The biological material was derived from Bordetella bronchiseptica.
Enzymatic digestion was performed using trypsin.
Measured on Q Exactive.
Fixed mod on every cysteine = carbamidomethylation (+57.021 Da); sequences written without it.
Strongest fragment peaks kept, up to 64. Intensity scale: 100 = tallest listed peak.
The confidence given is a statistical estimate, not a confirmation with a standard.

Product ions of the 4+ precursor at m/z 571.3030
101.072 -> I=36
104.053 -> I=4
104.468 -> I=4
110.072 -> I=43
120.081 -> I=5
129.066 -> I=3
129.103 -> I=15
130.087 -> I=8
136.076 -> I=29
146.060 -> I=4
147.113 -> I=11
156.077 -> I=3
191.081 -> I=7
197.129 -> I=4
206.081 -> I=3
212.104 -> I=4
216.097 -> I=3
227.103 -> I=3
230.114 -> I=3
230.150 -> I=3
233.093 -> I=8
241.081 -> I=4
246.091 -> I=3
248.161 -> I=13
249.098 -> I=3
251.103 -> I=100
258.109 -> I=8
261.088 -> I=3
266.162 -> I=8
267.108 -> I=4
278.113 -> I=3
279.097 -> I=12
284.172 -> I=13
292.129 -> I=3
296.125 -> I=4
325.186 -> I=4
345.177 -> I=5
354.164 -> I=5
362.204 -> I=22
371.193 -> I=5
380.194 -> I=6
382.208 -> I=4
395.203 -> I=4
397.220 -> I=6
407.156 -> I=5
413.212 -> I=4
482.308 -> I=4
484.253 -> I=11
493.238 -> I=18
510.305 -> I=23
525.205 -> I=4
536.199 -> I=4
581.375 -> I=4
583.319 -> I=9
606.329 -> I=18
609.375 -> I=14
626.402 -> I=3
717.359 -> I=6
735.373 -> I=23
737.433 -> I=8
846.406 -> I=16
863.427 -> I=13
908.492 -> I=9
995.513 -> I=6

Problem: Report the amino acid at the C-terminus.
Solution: K = lysine.

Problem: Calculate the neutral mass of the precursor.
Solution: First m/z − 1.00728, then × 4: 2281.183 Da.

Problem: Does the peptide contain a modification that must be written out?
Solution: The answer is no.

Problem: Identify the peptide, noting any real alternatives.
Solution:
1) KGPNLVQLADNHSPEVVAEHK, 0.99

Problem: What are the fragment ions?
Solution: 110.072 -> imm(H), 101.072 -> imm(Q), 510.305 -> b5, 129.103 -> y1-H2O, 609.375 -> b6, 284.172 -> y2, 484.253 -> y4, 147.113 -> y1, 908.492 -> y8, 583.319 -> y5, 266.162 -> y2-H2O, 130.087 -> y1-NH3, 737.433 -> b7, 380.194 -> b4-NH3, 397.220 -> b4, 995.513 -> y9, 482.308 -> a5, 382.208 -> internal GPNL, 325.186 -> internal PNL, 413.212 -> y3, 581.375 -> a6, 395.203 -> y3-H2O

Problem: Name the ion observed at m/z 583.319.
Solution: m/z 583.319: y5, the last 5 residues (VAEHK), charge 1+.